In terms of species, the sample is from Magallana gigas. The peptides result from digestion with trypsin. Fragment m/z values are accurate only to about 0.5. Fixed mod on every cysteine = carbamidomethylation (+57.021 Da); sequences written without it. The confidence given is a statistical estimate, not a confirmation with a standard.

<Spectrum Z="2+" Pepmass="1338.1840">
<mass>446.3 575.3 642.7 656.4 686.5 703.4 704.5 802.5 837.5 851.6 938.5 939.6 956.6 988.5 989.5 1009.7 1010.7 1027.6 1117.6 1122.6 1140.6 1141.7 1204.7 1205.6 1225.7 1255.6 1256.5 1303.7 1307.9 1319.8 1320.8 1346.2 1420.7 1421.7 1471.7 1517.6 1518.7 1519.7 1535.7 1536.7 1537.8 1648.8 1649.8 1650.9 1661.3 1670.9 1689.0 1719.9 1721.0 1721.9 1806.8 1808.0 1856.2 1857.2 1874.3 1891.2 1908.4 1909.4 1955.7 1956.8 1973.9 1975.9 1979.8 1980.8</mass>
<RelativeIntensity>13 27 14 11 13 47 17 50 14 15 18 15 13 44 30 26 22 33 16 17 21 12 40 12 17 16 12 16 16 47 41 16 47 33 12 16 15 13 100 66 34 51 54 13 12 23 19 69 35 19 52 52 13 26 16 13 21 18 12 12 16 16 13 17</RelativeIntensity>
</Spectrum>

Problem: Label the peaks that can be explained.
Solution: 446.3 is y4, 575.3 is y5, 703.4 is y6, 802.5 is y7, 988.5 is y9, 1117.6 is y10, 1204.7 is y11, 1319.8 is y12, 1420.7 is y13, 1535.7 is y14, 1648.8 is y15, 1719.9 is y16, 1806.8 is y17, 956.6 is b9, 1027.6 is b10, 1140.6 is b11, 1255.6 is b12, 1471.7 is b14, 686.5 is y6-NH3, 1517.6 is y14-H2O, 938.5 is b9-H2O, 1009.7 is b10-H2O, 1122.6 is b11-H2O, 851.6 is b8-H2O or y16-H2O^2, 704.5 is y6 13C, 989.5 is y9 13C, 1141.7 is b11 13C, 1205.6 is y11 13C, 1256.5 is b12 13C, 1320.8 is y12 13C, 1421.7 is y13 13C, 1536.7 is y14 13C, 1649.8 is y15 13C, 1721.0 is y16 13C, 1808.0 is y17 13C

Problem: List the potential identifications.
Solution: ILLLDEATSALDTDSESVVQEALDK
Confidence: 99%
Close rivals: none found

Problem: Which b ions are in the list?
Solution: b9, b10, b11, b12 and b14.